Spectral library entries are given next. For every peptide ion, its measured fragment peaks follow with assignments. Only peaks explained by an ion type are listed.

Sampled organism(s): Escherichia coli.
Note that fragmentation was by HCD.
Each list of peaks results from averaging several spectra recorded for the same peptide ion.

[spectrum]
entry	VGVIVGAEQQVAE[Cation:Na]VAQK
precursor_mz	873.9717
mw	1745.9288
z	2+
101.0709/186 immonium Q
102.0550/77 immonium E
129.0661/87 internal GA
129.1024/309 a2
130.0865/176 y1-NH3
147.1130/306 y1
157.0974/234 b2
171.1131/67 internal VA
200.1032/238 internal AQ
201.0873/96 internal AE
256.1658/999 b3
257.1616/212 y2-H2O
258.1447/324 y2-NH3
275.1716/130 y2
346.2086/199 y3
445.2780/78 y4
1022.5205/117 y9
1023.5074/71 y9 13C
1222.6063/120 y11
1262.6058/107 y12-NH3
1274.6727/170 a13
1279.6263/752 y12
1302.6682/323 b13
1361.6750/78 y13-NH3
1373.7397/124 a14
1378.6948/495 y13
1401.7456/61 b14
1444.7769/215 a15
1472.7731/85 b15
1491.7784/123 y14
1572.8425/70 y15-H2O
Probability: 0.99

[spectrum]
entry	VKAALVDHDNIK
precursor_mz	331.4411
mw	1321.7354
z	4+
110.0716/407 immonium H
115.0870/59 internal AA-CO
129.1023/999 y1-H2O
130.0865/387 y1-NH3
143.0816/34 internal AA
147.1128/538 y1
157.1335/60 internal AL-CO
185.1287/38 internal AL
200.1394/52 internal KA
211.1433/42 b2-NH3
228.1347/143 internal NI
228.1703/230 b2
230.0769/99 internal DN
256.1654/51 internal AAL
260.1969/46 y2
271.1762/108 internal KAA
299.2054/44 b3
313.6664/514 y5++
352.1605/44 internal VDH
362.1757/99 y6-H2O++
362.6698/60 y6-NH3++
367.1366/115 internal HDN
368.1209/114 internal DHD
370.2440/116 b4
371.1802/517 y6++
374.2410/67 y3
384.2618/64 internal KAAL
411.7082/71 y7-H2O++
420.7127/341 y7++
480.2183/87 internal HDNI
482.1630/182 internal DHDN
489.2674/227 y4
548.2937/42 y10++
626.3284/211 y5
741.3524/223 y6
840.4239/64 y7
Probability: 0.99

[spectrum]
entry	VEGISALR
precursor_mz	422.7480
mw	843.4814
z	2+
102.0550/169 immonium E
112.0870/48 immonium R-NH3
143.1180/177 internal GI-CO
157.1337/137 internal AL-CO
158.0924/120 y1-NH3
159.0766/44 internal SA
171.1129/136 internal GI
175.1190/481 y1
185.1287/95 internal AL
187.0716/46 internal EG
201.1235/617 a2
229.1181/245 b2
258.1448/59 a3
271.1767/131 y2-NH3
286.1399/127 b3
288.2030/54 y2
329.1823/54 internal GISA
342.2140/50 y3-NH3
359.2400/70 y3
429.2461/56 y4-NH3
446.2725/381 y4
559.3564/70 y5
598.3674/41 y6-H2O
599.3526/42 y6-NH3
616.3779/999 y6
727.4101/93 y7-H2O
745.4203/464 y7
Probability: 0.99

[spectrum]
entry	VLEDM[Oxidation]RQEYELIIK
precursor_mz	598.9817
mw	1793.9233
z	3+
101.0716/89 immonium Q
102.0555/99 immonium E
129.1023/280 y1-H2O
130.0864/167 y1-NH3
136.0761/224 immonium Y
147.1129/340 y1
185.1651/999 a2
213.1600/356 b2
260.1970/251 y2
373.2831/76 y3
637.8645/77 y10-CH4SO++
638.3629/107 y10-CH4SO++ 13C
669.8568/226 y10++
695.3775/79 y11-CH4SO++
727.3716/170 y11++
759.8950/446 y12-CH4SO++
791.8931/794 y12++
816.4357/217 y13-CH4SO++
848.4363/404 y13++
Probability: 0.99

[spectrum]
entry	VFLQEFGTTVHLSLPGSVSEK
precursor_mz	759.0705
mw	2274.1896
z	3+
219.1491/999 a2
224.1028/46 internal PGS-H2O
230.1136/37 internal QE-CO
233.1647/144 internal FL-CO
240.0976/28 internal QE-H2O
242.1133/58 internal PGS
242.1497/246 internal LQ
247.1440/849 b2
251.1499/58 internal HL
258.1083/101 internal QE
258.1445/58 y2-H2O
261.1594/70 internal FL
276.1553/53 y2
341.1817/40 internal PGSV
360.2278/90 b3
363.1870/235 y3
371.1925/83 internal LQE
389.2184/46 internal FLQ
405.1767/31 internal QEF
462.2555/47 y4
549.2880/35 y5
557.2566/28 internal PGSVSE
577.3142/47 y11++
606.3087/43 y6
685.3508/50 y7-H2O
703.3614/698 y7
756.4056/75 y15++
816.4452/100 y8
829.9401/86 y16++
894.4622/89 y17++
903.4780/299 y9
949.9807/93 y18-NH3++
1015.0325/65 y19++
1016.5614/206 y10
1153.6205/259 y11
1252.6873/45 y12
1353.7347/40 y13
Probability: 0.99